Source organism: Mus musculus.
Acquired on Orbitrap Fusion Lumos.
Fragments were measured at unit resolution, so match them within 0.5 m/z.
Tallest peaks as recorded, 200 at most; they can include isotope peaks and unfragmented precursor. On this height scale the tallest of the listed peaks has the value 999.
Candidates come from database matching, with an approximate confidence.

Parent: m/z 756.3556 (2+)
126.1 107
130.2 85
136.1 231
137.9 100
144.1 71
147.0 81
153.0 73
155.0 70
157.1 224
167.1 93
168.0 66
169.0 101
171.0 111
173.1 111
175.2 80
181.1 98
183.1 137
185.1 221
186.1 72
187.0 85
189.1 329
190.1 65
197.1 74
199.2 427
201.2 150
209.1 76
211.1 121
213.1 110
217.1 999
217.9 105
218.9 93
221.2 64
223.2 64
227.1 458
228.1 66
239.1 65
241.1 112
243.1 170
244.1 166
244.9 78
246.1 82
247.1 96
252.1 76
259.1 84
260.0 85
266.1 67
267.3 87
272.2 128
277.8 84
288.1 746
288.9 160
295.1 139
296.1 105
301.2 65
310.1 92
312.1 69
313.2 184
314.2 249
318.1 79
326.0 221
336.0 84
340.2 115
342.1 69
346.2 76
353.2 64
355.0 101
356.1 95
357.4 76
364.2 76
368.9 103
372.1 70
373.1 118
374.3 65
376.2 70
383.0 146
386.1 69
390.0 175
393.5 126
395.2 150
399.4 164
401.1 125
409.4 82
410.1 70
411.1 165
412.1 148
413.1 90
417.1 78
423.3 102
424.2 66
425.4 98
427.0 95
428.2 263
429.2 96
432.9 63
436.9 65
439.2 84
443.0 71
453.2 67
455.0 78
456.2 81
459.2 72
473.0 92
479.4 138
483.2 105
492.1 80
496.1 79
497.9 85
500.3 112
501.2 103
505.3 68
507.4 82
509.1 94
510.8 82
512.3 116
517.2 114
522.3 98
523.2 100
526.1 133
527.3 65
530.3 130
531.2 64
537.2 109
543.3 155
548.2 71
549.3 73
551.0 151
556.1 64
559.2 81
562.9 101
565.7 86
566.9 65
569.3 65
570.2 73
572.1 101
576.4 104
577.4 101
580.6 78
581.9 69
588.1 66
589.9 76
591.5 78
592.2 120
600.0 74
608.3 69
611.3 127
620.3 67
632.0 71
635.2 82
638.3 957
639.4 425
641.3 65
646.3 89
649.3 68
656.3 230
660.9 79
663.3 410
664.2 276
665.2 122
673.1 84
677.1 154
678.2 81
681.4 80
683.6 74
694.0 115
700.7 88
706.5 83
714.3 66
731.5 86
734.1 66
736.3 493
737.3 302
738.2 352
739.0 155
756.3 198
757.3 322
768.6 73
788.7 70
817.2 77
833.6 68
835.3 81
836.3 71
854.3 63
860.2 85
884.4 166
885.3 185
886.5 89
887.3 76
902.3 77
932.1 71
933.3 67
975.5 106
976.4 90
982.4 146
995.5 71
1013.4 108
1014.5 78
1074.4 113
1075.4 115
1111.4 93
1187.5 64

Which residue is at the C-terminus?
K = lysine.

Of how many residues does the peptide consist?
Its length is 13 residues.

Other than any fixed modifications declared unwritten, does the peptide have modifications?
Yes, it has phosphorylation on S11.

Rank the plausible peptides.
#1 SEALEFVPIDS(ph)PK | very strong

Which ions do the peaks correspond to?
m/z 217.1: b2
m/z 638.3: y6-H3PO4
m/z 288.1: b3
m/z 736.3: y6
m/z 227.1: y2-NH3
m/z 199.2: b2-H2O
m/z 189.1: a2
m/z 737.3: y6+i
m/z 428.2: y4-H3PO4
m/z 313.2: y3-H3PO4
m/z 884.4: y8-H3PO4
m/z 411.1: y3
m/z 982.4: y8
m/z 526.1: y4
m/z 530.3: b5
m/z 401.1: b4
m/z 373.1: a4
m/z 512.3: b5-H2O
m/z 429.2: y4-H3PO4+i
m/z 1111.4: y9
m/z 260.0: a3
m/z 835.3: y7
m/z 147.0: y1

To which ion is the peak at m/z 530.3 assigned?
The identity of the m/z 530.3 peak is b5: the first 5 residues (SEALE), charge 1+.

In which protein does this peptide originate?
Lysine-rich nucleolar protein 1 (Knop1, Q9Z2Q2), residues 251 to 263.

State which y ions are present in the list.
y1, y3, y4, y6, y7, y8 and y9.